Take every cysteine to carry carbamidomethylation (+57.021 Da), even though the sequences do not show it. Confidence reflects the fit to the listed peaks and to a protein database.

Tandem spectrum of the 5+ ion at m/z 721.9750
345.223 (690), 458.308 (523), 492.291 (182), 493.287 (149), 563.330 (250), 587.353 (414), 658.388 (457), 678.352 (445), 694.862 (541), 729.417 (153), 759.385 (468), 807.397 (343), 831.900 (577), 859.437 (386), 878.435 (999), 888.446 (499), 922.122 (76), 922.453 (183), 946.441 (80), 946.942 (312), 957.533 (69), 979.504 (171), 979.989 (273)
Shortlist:
* AIATEEKLADAHPAEDLLSLEGMDKDLAAELAVR, probability 0.90
Modifications: none
Error: +2.5 ppm
Explained intensity: 67%
Backbone bonds with an ion: 12 of 33
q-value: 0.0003
From protein: Transcription termination/antitermination protein NusA (nusA, Q88DV6)
Location: 420-453
Protein's organism: Pseudomonas putida
Observed mass: 3604.839 Da
Matched peaks:
345.22: y3
458.31: y4
587.35: y5
658.39: y6
729.42: y7
957.53: y9
694.86: y13++
759.39: y14++
859.44: y16++
831.90: b16++
888.45: b17++
922.12: b26+++
979.50: b19-H2O++
979.99: b19-NH3++
922.45: b26+++ 13C

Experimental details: Derived from Pseudomonas putida KT2440. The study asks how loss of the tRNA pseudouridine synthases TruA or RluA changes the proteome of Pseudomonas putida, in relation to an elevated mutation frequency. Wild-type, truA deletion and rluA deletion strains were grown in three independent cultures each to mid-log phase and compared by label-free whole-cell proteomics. Recorded for this sample: strain: PaW85 (KT2440 isogenic); material: whole cells; genotype: rluA deletion; medium: M9 glucose + casamino acids; time: mid-log phase. Digestion was done with trypsin. Instrument: LTQ Orbitrap XL.